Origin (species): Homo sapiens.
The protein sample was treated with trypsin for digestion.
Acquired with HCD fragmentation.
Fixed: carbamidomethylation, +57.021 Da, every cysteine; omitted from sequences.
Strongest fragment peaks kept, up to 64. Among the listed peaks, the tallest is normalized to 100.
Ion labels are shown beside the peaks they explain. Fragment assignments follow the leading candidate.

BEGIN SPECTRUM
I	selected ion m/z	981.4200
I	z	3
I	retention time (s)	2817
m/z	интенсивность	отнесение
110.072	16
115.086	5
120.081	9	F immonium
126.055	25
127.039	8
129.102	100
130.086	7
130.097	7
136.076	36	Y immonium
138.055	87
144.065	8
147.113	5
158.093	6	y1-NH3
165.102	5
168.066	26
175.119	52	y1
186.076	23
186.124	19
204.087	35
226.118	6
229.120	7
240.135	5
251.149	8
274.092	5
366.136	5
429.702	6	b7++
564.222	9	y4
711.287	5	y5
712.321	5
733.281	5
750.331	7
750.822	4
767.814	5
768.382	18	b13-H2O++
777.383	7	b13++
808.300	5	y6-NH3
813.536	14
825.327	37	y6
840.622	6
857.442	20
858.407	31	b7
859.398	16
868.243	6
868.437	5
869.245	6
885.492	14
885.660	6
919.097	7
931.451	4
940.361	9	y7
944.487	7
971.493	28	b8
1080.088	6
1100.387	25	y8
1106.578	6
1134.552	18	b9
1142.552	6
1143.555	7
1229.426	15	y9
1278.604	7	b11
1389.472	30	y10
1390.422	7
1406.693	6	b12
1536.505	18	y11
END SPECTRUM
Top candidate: KRDNTNEIYSGKFCECDNFNCDR
Assignment confidence: 90%
Other contenders: none in contention
Mods: only the fixed ones; Chemical formula: C119H180N38O44S3; Monoisotopic mass: 2941.2178 Da; Precursor error: +6.9 ppm; Matched intensity: 39%; Protein: Integrin beta-1 (ITGB1, P05556); Protein positions: 540-562; Precursor neutral mass: 2941.238 Da; Residues whose order the peaks leave open: K1-E7, S10-G11, N20-D22